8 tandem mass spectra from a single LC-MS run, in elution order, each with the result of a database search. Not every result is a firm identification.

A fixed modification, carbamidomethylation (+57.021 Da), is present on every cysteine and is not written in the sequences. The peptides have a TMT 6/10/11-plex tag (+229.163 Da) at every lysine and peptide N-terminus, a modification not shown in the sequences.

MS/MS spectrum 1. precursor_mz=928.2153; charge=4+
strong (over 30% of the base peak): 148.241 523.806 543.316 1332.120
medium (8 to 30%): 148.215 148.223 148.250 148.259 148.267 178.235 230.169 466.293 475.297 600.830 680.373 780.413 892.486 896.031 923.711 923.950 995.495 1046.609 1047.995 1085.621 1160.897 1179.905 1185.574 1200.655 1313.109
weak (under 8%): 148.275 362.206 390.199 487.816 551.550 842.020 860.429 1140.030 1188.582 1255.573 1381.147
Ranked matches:
  CIAKN(deam)GAGQAECSCQVTVDDAPARENAK with an M+1 precursor - likely, 80%
Observed mass: 3708.832 Da (M+1 peak)
Marked peaks:
y(8)+ 1085.621
y(8)++ 543.316
y(9)+ 1200.655
y(9)++ 600.830
y(16)++ 995.495
y(18)++ 1140.030
y(23)++ 1332.120
b(1)+ 390.199
b(4)++ 466.293
b(5)+ 1046.609
b(5)++ 523.806
b(9)++ 680.373
b(11)++ 780.413
b(12)++ 860.429
b(15)++ 1047.995
b(18)-H2O++ 1188.582
a(1)+ 362.206
p-NH3++++ 923.711
intact tag 230.169
p-NH3++++ isotope 923.950

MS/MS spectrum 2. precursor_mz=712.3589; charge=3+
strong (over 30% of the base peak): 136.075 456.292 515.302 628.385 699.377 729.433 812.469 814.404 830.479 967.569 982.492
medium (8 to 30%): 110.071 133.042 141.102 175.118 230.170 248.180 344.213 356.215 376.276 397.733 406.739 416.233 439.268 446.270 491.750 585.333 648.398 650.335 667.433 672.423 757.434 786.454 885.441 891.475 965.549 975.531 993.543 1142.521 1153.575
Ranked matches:
  GEVITTYCPAN(deam)NEPIAR - very likely, 85%
Mods: deamidation on N11
Protein: aldehyde dehydrogenase (NAD(+)) (ALDH7A1, A0ABI7ZYH5)
Species: Felis catus
Observed mass: 2134.055 Da
Marked peaks:
y(1)+ 175.118
y(4)+ 456.292
y(5)+ 585.333
y(6)+ 699.377
y(7)+ 814.404
y(8)+ 885.441
y(9)+ 982.492
y(9)++ 491.750
y(10)+ 1142.521
b(2)+ 416.233
b(3)+ 515.302
b(4)+ 628.385
b(5)+ 729.433
b(6)+ 830.479
b(7)+ 993.543
b(8)+ 1153.575
y(4)-NH3+ 439.268
b(6)-H2O+ 812.469
b(7)-H2O+ 975.531
a(7)+ 965.549
C(cam) immonium 133.042
Y immonium 136.075
intact tag 230.170

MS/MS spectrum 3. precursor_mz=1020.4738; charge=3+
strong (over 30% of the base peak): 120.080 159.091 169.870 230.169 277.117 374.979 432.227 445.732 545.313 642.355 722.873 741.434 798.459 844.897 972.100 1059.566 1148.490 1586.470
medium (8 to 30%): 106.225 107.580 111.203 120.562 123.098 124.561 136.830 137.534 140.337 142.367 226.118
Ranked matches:
  SDLPVGFGGWQAVDSTPQENSDGM(ox)YR with an M+1 precursor - toss-up, 60%
Observed mass: 3058.400 Da (M+1 peak)
Marked peaks:
b(2)+ 432.227
b(3)+ 545.313
b(4)+ 642.355
b(5)+ 741.434
b(6)+ 798.459
b(9)+ 1059.566
y(10)-CH4SO+ 1148.490
PQ internal 226.118
F immonium 120.080
W immonium 159.091
intact tag 230.169

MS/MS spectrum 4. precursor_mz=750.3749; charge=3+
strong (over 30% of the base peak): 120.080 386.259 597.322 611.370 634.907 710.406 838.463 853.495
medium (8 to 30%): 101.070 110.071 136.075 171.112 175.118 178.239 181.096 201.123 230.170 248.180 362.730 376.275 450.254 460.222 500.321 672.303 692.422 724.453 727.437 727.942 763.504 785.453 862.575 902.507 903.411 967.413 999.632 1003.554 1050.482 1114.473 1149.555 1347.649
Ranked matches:
  GYFIQPTVFSNVTDEM(ox)R - very likely, 90%
Mods: oxidation on M16
Observed mass: 2248.103 Da
Marked peaks:
y(1)+ 175.118
y(8)+ 967.413
y(9)+ 1114.473
b(2)+ 450.254
b(3)+ 597.322
b(4)+ 710.406
b(5)+ 838.463
y(8)-CH4SO+ 903.411
y(9)-CH4SO+ 1050.482
y(10)-CH4SO+ 1149.555
y(12)-CH4SO+ 1347.649
Q immonium 101.070
F immonium 120.080
Y immonium 136.075
intact tag 230.170

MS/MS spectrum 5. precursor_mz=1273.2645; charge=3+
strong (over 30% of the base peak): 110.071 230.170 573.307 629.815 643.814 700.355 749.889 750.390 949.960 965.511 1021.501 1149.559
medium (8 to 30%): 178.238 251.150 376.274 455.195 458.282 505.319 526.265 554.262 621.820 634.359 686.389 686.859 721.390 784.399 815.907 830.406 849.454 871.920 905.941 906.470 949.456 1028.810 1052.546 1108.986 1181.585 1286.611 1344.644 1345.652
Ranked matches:
  IDDIYGDQHLVCTCPPMEVYESPFSEEK with an M+1 precursor - very likely, 90%
Mods: only the fixed ones
Protein: Glycine cleavage system P protein (GLDC, A0ABI7X759)
Species: Felis catus
Observed mass: 3816.772 Da (M+1 peak)
Marked peaks:
y(1)+ 376.274
y(2)+ 505.319
y(3)+ 634.359
y(4)+ 721.390
y(6)+ 965.511
y(7)+ 1052.546
y(8)+ 1181.585
y(9)+ 1344.644
y(14)++ 949.456
b(2)+ 458.282
b(3)+ 573.307
b(4)+ 686.389
b(5)+ 849.454
b(6)+ 906.470
b(7)+ 1021.501
b(8)+ 1149.559
b(9)+ 1286.611
b(9)++ 643.814
b(10)++ 700.355
b(11)++ 749.889
b(13)-NH3++ 871.920
HL internal 251.150
PPME internal 455.195
PPMEV internal 554.262
H immonium 110.071
intact tag 230.170
b(11)++ isotope 750.390
y(14)++ isotope 949.960
y(9)+ isotope 1345.652

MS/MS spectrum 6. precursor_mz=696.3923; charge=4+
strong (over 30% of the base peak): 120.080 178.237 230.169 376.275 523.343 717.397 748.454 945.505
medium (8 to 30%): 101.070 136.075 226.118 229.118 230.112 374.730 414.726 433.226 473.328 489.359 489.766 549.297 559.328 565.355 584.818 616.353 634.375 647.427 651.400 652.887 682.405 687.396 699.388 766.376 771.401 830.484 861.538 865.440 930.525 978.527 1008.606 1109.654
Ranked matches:
  ETVGTLDLGGASTQITFLPQFK with an M+1 precursor - near certain, 99%
Mods: only the fixed ones
Protein: nucleoside diphosphate phosphatase (ENTPD5, A0ABI8A8Q8)
Species: Felis catus
Observed mass: 2781.540 Da (M+1 peak)
Marked peaks:
y(1)+ 376.275
y(2)+ 523.343
y(3)+ 651.400
y(4)+ 748.454
y(4)++ 374.730
y(5)+ 861.538
y(6)+ 1008.606
y(7)+ 1109.654
b(3)+ 559.328
b(4)+ 616.353
b(5)+ 717.397
b(6)+ 830.484
b(7)+ 945.505
y(3)-NH3+ 634.375
b(5)-H2O+ 699.388
PQ internal 226.118
LD internal 229.118
TQ internal 230.112
Q immonium 101.070
F immonium 120.080
intact tag 230.169

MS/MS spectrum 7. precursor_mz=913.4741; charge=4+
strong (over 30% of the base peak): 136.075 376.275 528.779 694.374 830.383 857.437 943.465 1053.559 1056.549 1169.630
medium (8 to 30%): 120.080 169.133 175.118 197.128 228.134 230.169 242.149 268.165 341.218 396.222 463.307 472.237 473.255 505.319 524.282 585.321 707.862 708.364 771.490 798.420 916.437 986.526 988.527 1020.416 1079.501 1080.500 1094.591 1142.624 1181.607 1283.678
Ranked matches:
  QN(deam)GGEGGIIINMSSLAGLMPVAQQPVYCASK with an M+1 precursor - very likely, 90%
Mods: deamidation on N2
Protein: 15-hydroxyprostaglandin dehydrogenase [NAD(+)] (HIBADH, A0ABI7WT88)
Species: Felis catus
Observed mass: 3649.867 Da (M+1 peak)
Marked peaks:
y(1)+ 376.275
y(2)+ 463.307
y(4)+ 694.374
y(5)+ 857.437
y(7)+ 1053.559
y(8)+ 1181.607
b(2)+ 473.255
b(7)+ 830.383
b(8)+ 943.465
b(9)+ 1056.549
b(10)+ 1169.630
b(11)+ 1283.678
PV-CO internal 169.133
PV internal 197.128
IN internal 228.134
LAG internal 242.149
PVA internal 268.165
IIN internal 341.218
PVAQ internal 396.222
PVAQQ internal 524.282
Y immonium 136.075
intact tag 230.169

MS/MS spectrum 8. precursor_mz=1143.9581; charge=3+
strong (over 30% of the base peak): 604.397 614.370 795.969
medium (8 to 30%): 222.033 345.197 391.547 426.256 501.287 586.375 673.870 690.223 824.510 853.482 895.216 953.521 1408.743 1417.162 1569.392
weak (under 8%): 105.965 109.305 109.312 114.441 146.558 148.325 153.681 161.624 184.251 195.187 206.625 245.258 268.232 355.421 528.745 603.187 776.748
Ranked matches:
  DVGLPLCQALVEAEN(deam)GNPDRVVELLLPIR - toss-up, 40%
Observed mass: 3428.852 Da
Marked peaks:
y(10)++ 604.397
y(14)++ 795.969
y(15)++ 853.482
y(17)++ 953.521
y(25)++ 1408.743
b(1)+ 345.197
b(3)+ 501.287
b(4)+ 614.370
b(6)+ 824.510
b(2)-H2O+ 426.256
a(4)+ 586.375

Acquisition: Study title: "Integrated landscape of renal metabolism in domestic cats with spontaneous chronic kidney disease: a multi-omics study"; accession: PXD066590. The sample comes from Felis catus. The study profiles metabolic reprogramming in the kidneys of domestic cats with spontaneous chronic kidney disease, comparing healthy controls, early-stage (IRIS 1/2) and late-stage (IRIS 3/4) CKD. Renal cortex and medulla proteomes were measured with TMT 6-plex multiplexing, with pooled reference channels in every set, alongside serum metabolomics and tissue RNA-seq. Recorded for this sample: material: kidney cortex. Proteolytic enzyme: trypsin. Spectrometer: Orbitrap Fusion Lumos.